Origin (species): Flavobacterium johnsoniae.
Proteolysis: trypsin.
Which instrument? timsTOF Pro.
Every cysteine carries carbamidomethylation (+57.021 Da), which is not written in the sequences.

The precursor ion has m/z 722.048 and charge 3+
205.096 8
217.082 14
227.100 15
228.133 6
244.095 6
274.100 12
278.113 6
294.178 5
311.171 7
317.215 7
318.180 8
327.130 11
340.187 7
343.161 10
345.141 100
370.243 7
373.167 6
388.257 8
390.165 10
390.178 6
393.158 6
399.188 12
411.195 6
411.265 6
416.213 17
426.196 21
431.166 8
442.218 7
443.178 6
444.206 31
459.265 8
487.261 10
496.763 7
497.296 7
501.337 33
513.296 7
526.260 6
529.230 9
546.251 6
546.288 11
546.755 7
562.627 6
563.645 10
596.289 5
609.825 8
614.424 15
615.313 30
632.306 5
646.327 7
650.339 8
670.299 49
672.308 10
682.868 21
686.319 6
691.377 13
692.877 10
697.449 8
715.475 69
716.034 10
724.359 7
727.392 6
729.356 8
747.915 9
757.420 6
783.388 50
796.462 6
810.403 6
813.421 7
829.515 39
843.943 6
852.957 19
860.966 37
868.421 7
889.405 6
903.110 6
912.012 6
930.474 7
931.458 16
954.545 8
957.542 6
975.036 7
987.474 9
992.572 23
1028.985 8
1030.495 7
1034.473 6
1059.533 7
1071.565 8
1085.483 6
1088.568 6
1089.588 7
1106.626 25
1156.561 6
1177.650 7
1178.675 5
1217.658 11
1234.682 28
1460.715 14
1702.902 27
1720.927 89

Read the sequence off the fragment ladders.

With m/z 722.048 and charge 3+, the precursor has a neutral mass of 2163.122 Da.

For the y series, read from the C-terminus and start from water plus a proton (19.018):
y? 317.215: +298.197 = a gap of unknown composition
y? 388.257: +71.042 = A
y? 501.337: +113.080 = L/I
y? 614.424: +113.087 = L/I
y? 715.475: +101.051 = T
y? 829.515: +114.040 = N
y? 992.572: +163.057 = Y
y? 1106.626: +114.054 = N
y? 1177.650: +71.024 = A
y? 1234.682: +57.032 = G
y? 1720.927: +486.245 = a gap of unknown composition
The whole peptide (MH+) lies 443.20 above the last y ion, matching a gap of unknown composition

b series, N-terminal residue first, counted from a proton (1.007):
b2 217.082: +216.075 = maybe D + T, or E + S; order not shown
b3 274.100: +57.018 = G
b4 345.141: +71.041 = A
b5 444.206: +99.065 = V
b7 670.299: +226.093 = maybe E + P; order not shown
b8 783.388: +113.089 = L/I
b9 930.474: +147.086 = F

Sequence with mass gaps: <216.075>GAV<226.093>LFGANYNTLLA<298.197>. L = Leu or Ile.

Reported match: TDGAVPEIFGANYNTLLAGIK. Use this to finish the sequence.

TD weighs 216.075, for the gap of 216.075.
PE weighs 226.095, for the gap of 226.093.
GIK weighs 298.200, for the gap of 298.197.
Peptide mass: 2163.121 Da (calculated).

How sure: 99%
Ion assignments: 205.096: int(FG); 217.082: b2; 228.133: int(GAV); 244.095: int(DGA); 274.100: b3; 278.113: int(NY); 317.215: y3; 318.180: int(IFG); 327.130: b4-H2O; 340.187: int(PEI); 343.161: int(DGAV); 345.141: b4; 370.243: y4-H2O; 388.257: y4; 390.178: int(FGAN); 416.213: a5; 426.196: b5-H2O; 444.206: b5; 501.337: y5; 614.424: y6; 615.313: int(PEIFGA); 670.299: b7; 682.868: y13-NH3++; 691.377: y13++; 697.449: y7-H2O; 715.475: y7; 716.034: prec-H2O+++; 747.915: y14++; 783.388: b8; 829.515: y8; 860.966: y16++; 930.474: b9; 987.474: b10; 992.572: y9; 1089.588: y10-NH3; 1106.626: y10; 1177.650: y11; 1217.658: y12-NH3; 1234.682: y12; 1702.902: y16-H2O; 1720.927: y16